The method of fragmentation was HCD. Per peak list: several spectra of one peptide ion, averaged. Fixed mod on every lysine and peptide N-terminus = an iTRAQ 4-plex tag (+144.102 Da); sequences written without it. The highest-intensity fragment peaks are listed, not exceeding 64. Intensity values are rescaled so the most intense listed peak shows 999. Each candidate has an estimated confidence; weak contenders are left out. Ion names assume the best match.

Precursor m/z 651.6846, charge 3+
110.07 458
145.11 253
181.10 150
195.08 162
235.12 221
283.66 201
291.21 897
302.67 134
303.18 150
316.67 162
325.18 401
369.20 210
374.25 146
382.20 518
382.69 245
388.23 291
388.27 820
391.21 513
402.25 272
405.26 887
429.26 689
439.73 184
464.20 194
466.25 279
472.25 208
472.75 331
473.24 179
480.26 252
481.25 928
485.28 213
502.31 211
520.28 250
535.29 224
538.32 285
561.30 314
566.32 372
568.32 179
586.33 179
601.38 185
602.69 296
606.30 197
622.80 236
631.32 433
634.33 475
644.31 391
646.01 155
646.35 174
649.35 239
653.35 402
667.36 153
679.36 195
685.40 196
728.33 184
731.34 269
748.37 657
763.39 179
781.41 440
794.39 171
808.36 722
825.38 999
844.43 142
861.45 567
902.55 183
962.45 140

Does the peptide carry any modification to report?
Modifications to report: none.

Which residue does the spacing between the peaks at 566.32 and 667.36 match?
The step is 101.04; threonine (T) has residue mass 101.05 and matches it.

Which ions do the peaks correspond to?
481.25 is b8-H2O^2; 291.21 is y1; 405.26 is y2; 429.26 is b3; 748.37 is y5; 861.45 is y6; 382.20 is b6-H2O^2; 391.21 is b6^2; 634.33 is y4; 110.07 is immonium H; 781.41 is b6; 653.35 is int PTIINN; 325.18 is b5-H2O^2; 566.32 is b4; 388.23 is y2-NH3; 538.32 is a4; 731.34 is y5-NH3; 145.11 is intact tag; 520.28 is y3; 382.69 is b6-NH3^2; 649.35 is b5-H2O; 283.66 is b4^2; 439.73 is b7^2; 763.39 is b6-H2O; 646.35 is precursor-NH3^3+i; 646.01 is precursor-NH3^3; 667.36 is b5; 844.43 is y6-NH3

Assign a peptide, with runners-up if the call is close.
  GINHTNPTIINNDNK - secure

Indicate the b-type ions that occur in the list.
b3, b4, b5, b6 and b7.

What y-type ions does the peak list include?
y1, y2, y3, y4, y5 and y6.

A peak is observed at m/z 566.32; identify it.
That peak, m/z 566.32, is b4: the first 4 residues (GINH), charge 1+.